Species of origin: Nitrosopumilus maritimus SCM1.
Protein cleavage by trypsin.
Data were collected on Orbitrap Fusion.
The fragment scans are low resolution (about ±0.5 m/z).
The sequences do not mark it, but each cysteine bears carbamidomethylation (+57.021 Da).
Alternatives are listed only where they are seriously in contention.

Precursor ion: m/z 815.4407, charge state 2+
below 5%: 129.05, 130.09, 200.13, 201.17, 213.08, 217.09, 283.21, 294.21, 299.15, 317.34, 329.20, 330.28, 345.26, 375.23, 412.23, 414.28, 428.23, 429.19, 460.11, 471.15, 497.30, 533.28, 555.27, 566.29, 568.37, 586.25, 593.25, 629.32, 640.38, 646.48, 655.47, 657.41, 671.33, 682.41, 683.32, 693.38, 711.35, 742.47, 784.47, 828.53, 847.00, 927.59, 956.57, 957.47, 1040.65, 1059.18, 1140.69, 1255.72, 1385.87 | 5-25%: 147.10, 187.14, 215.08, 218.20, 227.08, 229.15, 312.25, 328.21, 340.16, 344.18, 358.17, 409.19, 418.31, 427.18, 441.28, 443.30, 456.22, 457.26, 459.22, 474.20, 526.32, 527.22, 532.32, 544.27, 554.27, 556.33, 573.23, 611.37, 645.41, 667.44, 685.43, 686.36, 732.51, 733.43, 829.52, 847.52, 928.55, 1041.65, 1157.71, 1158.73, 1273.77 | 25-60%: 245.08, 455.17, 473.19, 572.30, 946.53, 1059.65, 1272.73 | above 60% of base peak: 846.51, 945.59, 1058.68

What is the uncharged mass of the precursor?
1628.867 Da, i.e. (m/z − 1.00728) × 2.

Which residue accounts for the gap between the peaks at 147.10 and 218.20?
Gap: 71.10 | Match: alanine (A) | Residue mass: 71.04

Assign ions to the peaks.
- 147.10: y1 +K
- 218.20: y2 +A
- 317.34: y3 +V
- 418.31: y4 +T
- 532.32: y5 +N
- 645.41: y6 +L
- 732.51: y7 +S
- 846.51: y8 +N
- 945.59: y9 +V
- 1058.68: y10 +L
- 1157.71: y11 +V
- 1272.73: y12 +D
- 1385.87: y13 +I
- 245.08: b2 +ED
- 358.17: b3 +I
- 473.19: b4 +D
- 572.30: b5 +V
- 685.43: b6 +L
- 784.47: b7 +V
- 129.05: y1-H2O
- 200.13: y2-H2O
- 201.17: y2-NH3
- 299.15: y3-H2O
- 828.53: y8-H2O
- 829.52: y8-NH3
- 927.59: y9-H2O
- 928.55: y9-NH3
- 1040.65: y10-H2O
- 1041.65: y10-NH3
- 1140.69: y11-NH3
- 1255.72: y12-NH3
- 227.08: b2-H2O
- 340.16: b3-H2O
- 455.17: b4-H2O
- 554.27: b5-H2O
- 667.44: b6-H2O
- 217.09: a2
- 330.28: a3
- 544.27: a5
- 657.41: a6
- 474.20: b4 isotope
- 533.28: y5 isotope
- 573.23: b5 isotope
- 646.48: y6 isotope
- 686.36: b6 isotope
- 733.43: y7 isotope
- 946.53: y9 isotope
- 1158.73: y11 isotope
- 1273.77: y12 isotope

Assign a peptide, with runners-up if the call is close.
EDIDVLVNSLNTVAK (confident)

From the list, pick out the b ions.
b2, b3, b4, b5, b6 and b7.

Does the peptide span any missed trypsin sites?
Missed cleavages: none.